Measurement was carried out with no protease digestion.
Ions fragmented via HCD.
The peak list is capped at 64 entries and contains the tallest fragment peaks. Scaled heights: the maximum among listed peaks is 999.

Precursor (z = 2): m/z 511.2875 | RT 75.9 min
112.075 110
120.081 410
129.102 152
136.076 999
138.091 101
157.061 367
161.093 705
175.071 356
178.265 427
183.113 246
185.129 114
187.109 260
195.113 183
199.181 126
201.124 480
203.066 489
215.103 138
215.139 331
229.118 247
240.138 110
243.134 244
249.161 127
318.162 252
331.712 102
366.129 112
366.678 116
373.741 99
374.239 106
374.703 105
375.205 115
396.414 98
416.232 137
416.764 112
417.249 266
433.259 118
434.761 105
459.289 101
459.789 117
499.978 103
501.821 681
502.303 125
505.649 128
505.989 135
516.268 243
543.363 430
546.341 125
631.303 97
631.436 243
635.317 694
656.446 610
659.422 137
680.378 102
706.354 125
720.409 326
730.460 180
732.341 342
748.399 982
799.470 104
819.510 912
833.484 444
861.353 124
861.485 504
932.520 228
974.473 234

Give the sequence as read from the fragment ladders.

Precursor (2+) at m/z 511.2875: neutral mass 1020.560 Da.

y series, reading in from the C-terminus, initial value water plus a proton (19.018):
y2 161.093: +142.075 = possibly A + A
y 543.363: +382.270 = a gap that this step does not resolve
y 656.446: +113.083 = L/I
y 819.510: +163.064 = Y
Last y -> MH+ (whole peptide): 202.06 = a gap, perhaps A + M, or C + V, or D + S

b series, read from the N-terminus, beginning at a proton (1.007):
b2 203.066: +202.059 = a gap, perhaps A + M, or C + V, or D + S
b3 366.129: +163.063 = Y
b5 635.317: +269.188 = a gap, perhaps L/I + R
b6 748.399: +113.082 = L/I
b7 861.485: +113.086 = L/I
b8 932.520: +71.035 = A
From the final b ion to the whole peptide (MH+ minus water): 71.04 = A

Joining the ladders at b 635.317 and y 543.363: 156.11 = R

So far the sequence reads <gap 202.059>YLRLLAA, with masses in place of the unread parts. L = Leu or Ile.

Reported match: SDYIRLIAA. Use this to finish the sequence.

202.059 Da is SD, whose residues add up to 202.059.
Its calculated mass is 1020.560 Da, and the precursor gives 1020.560.

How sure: 0.99
Peak assignments: {"Imm-Y": 136.076, "y2": 161.093, "a2": 175.071, "internal IA": 185.129, "b2": 203.066, "b5^2": 318.162, "b3": 366.129, "b6^2": 374.703, "internal YIR": 433.259, "y5": 543.363, "internal YIRL": 546.341, "b5": 635.317, "y6": 656.446, "a6": 720.409, "b6": 748.399, "y7": 819.510, "a7": 833.484, "b7": 861.485, "b8": 932.520}